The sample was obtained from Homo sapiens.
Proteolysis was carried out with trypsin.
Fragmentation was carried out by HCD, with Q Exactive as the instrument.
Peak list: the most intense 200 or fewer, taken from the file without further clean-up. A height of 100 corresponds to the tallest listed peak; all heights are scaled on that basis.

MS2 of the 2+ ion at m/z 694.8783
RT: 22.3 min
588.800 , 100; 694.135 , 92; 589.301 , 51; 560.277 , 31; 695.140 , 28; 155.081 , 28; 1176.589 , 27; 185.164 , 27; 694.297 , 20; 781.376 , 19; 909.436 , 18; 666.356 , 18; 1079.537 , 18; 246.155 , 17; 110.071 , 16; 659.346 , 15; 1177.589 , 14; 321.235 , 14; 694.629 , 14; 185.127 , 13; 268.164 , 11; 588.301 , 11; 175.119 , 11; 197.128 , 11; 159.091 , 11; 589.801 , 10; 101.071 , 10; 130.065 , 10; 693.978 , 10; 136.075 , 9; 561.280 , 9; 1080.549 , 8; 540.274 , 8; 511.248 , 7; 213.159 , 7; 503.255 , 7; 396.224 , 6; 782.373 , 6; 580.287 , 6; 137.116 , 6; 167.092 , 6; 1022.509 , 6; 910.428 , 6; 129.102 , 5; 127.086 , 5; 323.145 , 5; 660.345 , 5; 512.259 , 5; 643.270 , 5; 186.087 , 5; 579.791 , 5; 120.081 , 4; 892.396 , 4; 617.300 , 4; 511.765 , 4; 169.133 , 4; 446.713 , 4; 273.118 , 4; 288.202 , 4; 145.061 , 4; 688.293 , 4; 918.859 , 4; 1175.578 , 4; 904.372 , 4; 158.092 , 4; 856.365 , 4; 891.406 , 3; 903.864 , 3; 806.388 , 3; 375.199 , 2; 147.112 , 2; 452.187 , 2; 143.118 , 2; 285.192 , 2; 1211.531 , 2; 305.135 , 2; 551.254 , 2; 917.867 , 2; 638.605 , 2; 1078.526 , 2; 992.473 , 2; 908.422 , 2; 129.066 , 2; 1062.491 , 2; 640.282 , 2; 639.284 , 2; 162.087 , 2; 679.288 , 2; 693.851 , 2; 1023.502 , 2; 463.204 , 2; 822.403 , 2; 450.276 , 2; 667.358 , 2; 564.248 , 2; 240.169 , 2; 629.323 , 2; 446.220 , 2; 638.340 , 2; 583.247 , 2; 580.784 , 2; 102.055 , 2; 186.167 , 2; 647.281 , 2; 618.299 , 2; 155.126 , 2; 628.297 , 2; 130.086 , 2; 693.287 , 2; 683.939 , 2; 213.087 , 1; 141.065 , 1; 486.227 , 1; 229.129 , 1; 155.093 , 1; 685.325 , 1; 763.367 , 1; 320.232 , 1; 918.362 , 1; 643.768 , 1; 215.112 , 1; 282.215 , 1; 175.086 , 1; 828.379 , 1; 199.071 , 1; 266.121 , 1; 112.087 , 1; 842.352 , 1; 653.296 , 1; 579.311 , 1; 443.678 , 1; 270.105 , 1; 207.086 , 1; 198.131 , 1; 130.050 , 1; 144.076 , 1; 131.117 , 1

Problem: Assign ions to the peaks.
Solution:
101.071 imm. Q
102.055 imm. E
127.086 PG-CO internal
155.081 PG internal
169.133 VP-CO internal
185.127 y1
185.164 a2
186.167 a2 M+1
197.128 VP internal
198.131 VP internal M+1
213.159 b2
268.164 PGL internal
282.215 a3
321.235 y2
396.224 PGLQ internal
446.220 y7-H2O++
446.713 y7-NH3++
450.276 y3
503.255 y8-NH3++
511.248 PGLQD internal
511.765 y8++
540.274 y9++
579.311 y4
579.791 y10-H2O++
580.287 y10-NH3++
580.784 y10-NH3++ M+1
588.800 y10++
589.301 y10++ M+1
589.801 y10++ M+2
629.323 y11-H2O++
638.340 y11++
666.356 y5
667.358 y5 M+1
763.367 y6-H2O
781.376 y6
782.373 y6 M+1
892.396 y7-NH3
909.436 y7
1022.509 y8
1079.537 y9
1080.549 y9 M+1
1176.589 y10
1177.589 y10 M+1

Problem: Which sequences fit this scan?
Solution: {"LVPGLQDSEEK[Label:13C(6)15N(2)]R[Label:13C(6)15N(4)]": 0.99}

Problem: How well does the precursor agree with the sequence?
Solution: The mass error is -0.4 ppm, as the calculated m/z is 694.8786.

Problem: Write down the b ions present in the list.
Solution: b2.

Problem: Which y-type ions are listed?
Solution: y1, y2, y3, y4, y5, y6, y7, y8, y9, y10 and y11.